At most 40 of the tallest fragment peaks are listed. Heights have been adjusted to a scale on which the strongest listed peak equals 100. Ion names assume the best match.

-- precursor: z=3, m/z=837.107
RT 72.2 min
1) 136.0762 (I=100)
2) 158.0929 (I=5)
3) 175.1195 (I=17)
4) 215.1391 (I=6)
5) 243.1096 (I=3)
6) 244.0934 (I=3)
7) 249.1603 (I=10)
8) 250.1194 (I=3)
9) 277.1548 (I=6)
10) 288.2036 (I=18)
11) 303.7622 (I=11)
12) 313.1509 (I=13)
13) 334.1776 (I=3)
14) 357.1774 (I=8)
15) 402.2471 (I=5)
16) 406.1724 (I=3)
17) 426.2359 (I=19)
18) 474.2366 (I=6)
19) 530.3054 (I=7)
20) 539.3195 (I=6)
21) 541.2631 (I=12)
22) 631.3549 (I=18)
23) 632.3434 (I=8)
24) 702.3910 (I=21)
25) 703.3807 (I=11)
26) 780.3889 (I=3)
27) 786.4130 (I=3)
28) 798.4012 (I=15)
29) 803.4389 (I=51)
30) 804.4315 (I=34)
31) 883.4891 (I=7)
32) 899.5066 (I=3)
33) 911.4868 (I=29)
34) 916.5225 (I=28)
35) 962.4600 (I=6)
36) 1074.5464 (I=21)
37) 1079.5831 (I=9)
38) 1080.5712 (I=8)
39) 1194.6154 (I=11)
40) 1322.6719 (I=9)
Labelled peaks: 175.1195 = y1 +R, 288.2036 = y2 +L, 402.2471 = y3 +N, 530.3054 = y4 +Q, 631.3549 = y5 +T, 702.3910 = y6 +A, 803.4389 = y7 +T, 916.5225 = y8 +L, 1079.5831 = y9 +Y, 1194.6154 = y10 +N[+0.9840], 1322.6719 = y12 +GA, 426.2359 = b4, 539.3195 = b5 +I, 798.4012 = b8 +DSG, 911.4868 = b9 +L, 1074.5464 = b10 +Y, 158.0929 = y1-NH3, 786.4130 = y7-NH3, 780.3889 = b8-H2O, 883.4891 = a9, 215.1391 = int. LT, 243.1096 = int. QN, 244.0934 = int. GAN[+0.9840], 249.1603 = int. LY-CO, 277.1548 = int. LY, 313.1509 = int. PSQ, 334.1776 = int. GLY, 357.1774 = int. QID, 541.2631 = int. PSQID, 136.0762 = Imm-Y
Potential peptides:
- IPSQIDSGLYLGAN[+0.9840]YLTATQNLR - 95%
Mods: deamidation on N14
Matched intensity: 83%
Backbone bonds with an ion: 16 of 22
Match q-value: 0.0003
Protein: Lactotransferrin (LTF, O77811)
Organism: Equus caballus
Order not shown by the fragments: I1-Q4, D6-G8, G12-A13

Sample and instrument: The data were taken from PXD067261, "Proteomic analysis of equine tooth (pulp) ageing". Sample organism: Equus caballus. Recorded for this sample: material: dental pulp of cheek tooth; extract: guanidine hydrochloride extract. Protein digestion was performed with trypsin. Spectrometer: Q Exactive HF.